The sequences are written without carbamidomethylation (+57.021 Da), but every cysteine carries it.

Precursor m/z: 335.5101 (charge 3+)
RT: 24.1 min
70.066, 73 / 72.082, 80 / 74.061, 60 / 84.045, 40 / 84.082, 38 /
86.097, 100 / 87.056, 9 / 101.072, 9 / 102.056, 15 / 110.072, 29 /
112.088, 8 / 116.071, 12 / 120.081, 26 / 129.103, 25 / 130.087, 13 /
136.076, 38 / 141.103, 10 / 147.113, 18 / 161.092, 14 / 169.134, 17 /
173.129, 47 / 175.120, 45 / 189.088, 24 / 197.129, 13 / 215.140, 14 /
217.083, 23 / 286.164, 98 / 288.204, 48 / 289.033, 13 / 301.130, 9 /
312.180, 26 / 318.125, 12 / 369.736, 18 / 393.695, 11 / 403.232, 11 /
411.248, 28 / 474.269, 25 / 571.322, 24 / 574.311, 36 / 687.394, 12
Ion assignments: 72.082 -> imm V, 74.061 -> a1, 84.045 -> imm E-H2O, 86.097 -> imm L/I, 102.056 -> imm E, 110.072 -> imm H, 112.088 -> imm R-NH3, 136.076 -> imm Y, 161.092 -> a2, 175.120 -> y1, 189.088 -> b2, 217.083 -> SE internal, 312.180 -> y2, 411.248 -> y3, 574.311 -> y4, 687.394 -> y5
Proposed peptides:
1. TSEIYVHR | high
Error: -0.2 ppm | Cleavages seen: 6 of 7 | Protein's organism: Homo sapiens | Stretches of unproven order: T1-S2

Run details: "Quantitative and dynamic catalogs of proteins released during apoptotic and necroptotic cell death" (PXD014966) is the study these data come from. The analysed material came from Homo sapiens. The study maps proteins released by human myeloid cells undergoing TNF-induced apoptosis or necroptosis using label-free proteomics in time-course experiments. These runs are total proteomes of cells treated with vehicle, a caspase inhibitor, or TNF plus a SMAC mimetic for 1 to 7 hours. For digestion, trypsin was used. Which fragmentation method? HCD.